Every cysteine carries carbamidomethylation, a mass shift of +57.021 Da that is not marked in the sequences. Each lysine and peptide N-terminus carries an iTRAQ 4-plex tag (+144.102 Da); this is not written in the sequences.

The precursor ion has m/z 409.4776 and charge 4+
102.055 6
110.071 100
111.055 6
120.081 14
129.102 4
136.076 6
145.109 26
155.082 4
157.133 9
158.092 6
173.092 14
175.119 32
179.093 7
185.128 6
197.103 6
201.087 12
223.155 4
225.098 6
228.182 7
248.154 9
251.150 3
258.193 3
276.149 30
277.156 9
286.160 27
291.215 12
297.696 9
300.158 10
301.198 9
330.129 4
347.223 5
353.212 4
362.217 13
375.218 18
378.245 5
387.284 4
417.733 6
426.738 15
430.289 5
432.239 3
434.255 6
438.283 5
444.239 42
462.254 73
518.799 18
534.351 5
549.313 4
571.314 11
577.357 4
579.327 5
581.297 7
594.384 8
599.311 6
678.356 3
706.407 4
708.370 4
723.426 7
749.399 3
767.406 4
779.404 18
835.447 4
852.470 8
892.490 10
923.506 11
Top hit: MVSHLAEEFKR, confident
Modifications: only the fixed ones
Precursor error: -2.5 ppm
Backbone bonds with an ion: 9 of 10
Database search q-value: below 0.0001
Measured neutral mass: 1633.881 Da
Ions assigned: {"102.055": "imm. E", "110.071": "imm. H", "120.081": "imm. F", "145.109": "intact tag", "157.133": "internal LA-CO", "158.092": "y_1-NH3", "173.092": "internal AE-CO", "175.119": "y_1", "185.128": "internal LA", "197.103": "internal SH-CO", "201.087": "internal AE", "223.155": "internal HL-CO", "225.098": "internal SH", "248.154": "a_1", "251.150": "internal HL", "276.149": "b_1", "297.696": "y_3++", "300.158": "b_4++", "330.129": "internal AEE", "347.223": "a_2", "353.212": "y_4-H2O++", "362.217": "y_4++", "375.218": "b_2", "417.733": "y_5-H2O++", "426.738": "y_5++", "430.289": "y_2-NH3", "434.255": "a_3", "444.239": "b_3-H2O", "462.254": "b_3", "518.799": "y_7++", "549.313": "internal EFK", "571.314": "a_4", "577.357": "y_3-NH3", "581.297": "b_4-H2O", "594.384": "y_3", "599.311": "b_4", "678.356": "internal EEFK", "706.407": "y_4-NH3", "723.426": "y_4", "835.447": "y_5-NH3", "852.470": "y_5", "923.506": "y_6"}

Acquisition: Origin (species): Mus musculus. Sample conditions: material: sperm; itraq mix: Cmtm4 knockout and wild type. The peptides come from proteins digested with trypsin. The spectra were recorded on Q Exactive.